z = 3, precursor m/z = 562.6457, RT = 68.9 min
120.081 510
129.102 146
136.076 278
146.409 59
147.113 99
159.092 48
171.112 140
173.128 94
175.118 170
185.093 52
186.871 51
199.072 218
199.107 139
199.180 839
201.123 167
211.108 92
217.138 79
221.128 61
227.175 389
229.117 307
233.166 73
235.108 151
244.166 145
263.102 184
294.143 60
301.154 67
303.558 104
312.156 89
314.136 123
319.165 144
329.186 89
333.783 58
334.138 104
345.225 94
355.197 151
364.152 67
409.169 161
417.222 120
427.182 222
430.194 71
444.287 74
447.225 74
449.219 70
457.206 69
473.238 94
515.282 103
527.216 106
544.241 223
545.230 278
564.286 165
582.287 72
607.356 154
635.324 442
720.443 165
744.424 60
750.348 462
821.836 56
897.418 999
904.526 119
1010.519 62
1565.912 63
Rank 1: LSPEQLNPSIYVGLR (90%)
Modifications: none
Share of listed intensity explained: 13%
Bonds covered: 7 of 14
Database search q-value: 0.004
From protein: Transcobalamin-2 (TCN2, Q58CU1)
Species: Bos taurus
Residues whose order the peaks leave open: L1-S2, P3-N7, P8-S9, G13-L14
Peak identities:
120.081 510 unknown
129.102 146 unknown
136.076 278 imm Y
146.409 59 unknown
147.113 99 unknown
159.092 48 unknown
171.112 140 unknown
173.128 94 a2
175.118 170 y1
185.093 52 unknown
186.871 51 unknown
199.072 218 unknown
199.107 139 unknown
199.180 839 unknown
201.123 167 b2
211.108 92 unknown
217.138 79 unknown
221.128 61 unknown
227.175 389 unknown
229.117 307 unknown
233.166 73 unknown
235.108 151 unknown
244.166 145 unknown
263.102 184 unknown
294.143 60 unknown
301.154 67 unknown
303.558 104 unknown
312.156 89 unknown
314.136 123 unknown
319.165 144 unknown
329.186 89 unknown
333.783 58 unknown
334.138 104 unknown
345.225 94 y3
355.197 151 unknown
364.152 67 unknown
409.169 161 unknown
417.222 120 unknown
427.182 222 unknown
430.194 71 unknown
444.287 74 y4
447.225 74 unknown
449.219 70 unknown
457.206 69 unknown
473.238 94 unknown
515.282 103 unknown
527.216 106 unknown
544.241 223 unknown
545.230 278 unknown
564.286 165 unknown
582.287 72 unknown
607.356 154 y5
635.324 442 unknown
720.443 165 y6
744.424 60 unknown
750.348 462 unknown
821.836 56 unknown
897.418 999 unknown
904.526 119 y8
1010.519 62 unknown
1565.912 63 unknown

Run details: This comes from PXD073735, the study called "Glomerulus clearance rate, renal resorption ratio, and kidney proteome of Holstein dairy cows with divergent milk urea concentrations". The sample was taken from Bos taurus. Sample conditions: strain: German Holstein; material: kidney cortex and medulla; medium: total mixed ration, 15% crude protein. Peptides were generated by digestion with trypsin. Instrument for these spectra: Q Exactive HF.